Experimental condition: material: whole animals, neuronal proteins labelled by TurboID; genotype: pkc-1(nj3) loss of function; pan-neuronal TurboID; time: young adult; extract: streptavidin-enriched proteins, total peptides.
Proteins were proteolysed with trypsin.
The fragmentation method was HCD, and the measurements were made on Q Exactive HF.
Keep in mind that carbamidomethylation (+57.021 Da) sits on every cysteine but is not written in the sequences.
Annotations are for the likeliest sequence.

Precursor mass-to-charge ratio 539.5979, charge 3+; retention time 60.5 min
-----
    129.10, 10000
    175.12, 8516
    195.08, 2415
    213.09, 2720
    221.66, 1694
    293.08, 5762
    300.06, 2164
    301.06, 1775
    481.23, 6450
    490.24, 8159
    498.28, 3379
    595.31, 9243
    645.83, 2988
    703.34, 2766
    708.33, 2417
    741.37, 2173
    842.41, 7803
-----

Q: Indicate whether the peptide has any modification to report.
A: No reportable modification.

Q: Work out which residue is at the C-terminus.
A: Arginine, written R.

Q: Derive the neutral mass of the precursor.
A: The value is 1615.772 Da, the product of (m/z − 1.00728) and 3.

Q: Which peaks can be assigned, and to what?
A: 175.12 is y1, 195.08 is b2-NH3, 213.09 is PD internal, 481.23 is y8-H2O++, 490.24 is y8++, 498.28 is y4, 595.31 is y10++, 645.83 is y11++, 703.34 is y12++, 741.37 is y6, 842.41 is y7

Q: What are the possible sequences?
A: NPDTPIHTNESVHR 99%

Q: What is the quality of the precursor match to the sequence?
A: Using the theoretical m/z of 539.5974, one obtains an error of +1.0 ppm.

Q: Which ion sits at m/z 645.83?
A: m/z 645.83 is assigned as y11++, that is, the last 11 residues (TPIHTNESVHR), charge 2+.